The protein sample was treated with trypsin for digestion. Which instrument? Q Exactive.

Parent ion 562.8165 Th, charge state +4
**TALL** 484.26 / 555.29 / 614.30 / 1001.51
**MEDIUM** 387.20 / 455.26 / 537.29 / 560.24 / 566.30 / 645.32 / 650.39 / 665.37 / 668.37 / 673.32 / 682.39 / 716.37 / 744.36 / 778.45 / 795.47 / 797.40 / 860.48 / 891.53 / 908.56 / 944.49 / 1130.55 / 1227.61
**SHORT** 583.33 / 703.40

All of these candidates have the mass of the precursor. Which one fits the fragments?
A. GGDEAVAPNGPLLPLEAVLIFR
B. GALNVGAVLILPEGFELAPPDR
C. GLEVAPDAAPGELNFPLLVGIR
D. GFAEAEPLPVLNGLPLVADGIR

B fits best. Matched b and y ion counts: 0 for A, 14 for B, 0 for C and 0 for D.

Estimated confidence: 99%
Assignments: 387.20 y3 | 484.26 y4 | 555.29 y5 | 668.37 y6 | 797.40 y7 | 944.49 y8 | 1001.51 y9 | 1130.55 y10 | 1227.61 y11 | 614.30 y11^2 | 455.26 b5 | 682.39 b8 | 795.47 b9 | 908.56 b10 | 860.48 y16-NH3^2 | 566.30 b7-NH3 | 665.37 b8-NH3 | 778.45 b9-NH3 | 891.53 b10-NH3 | 560.24 internal-PEGFE | 673.32 internal-PEGFEL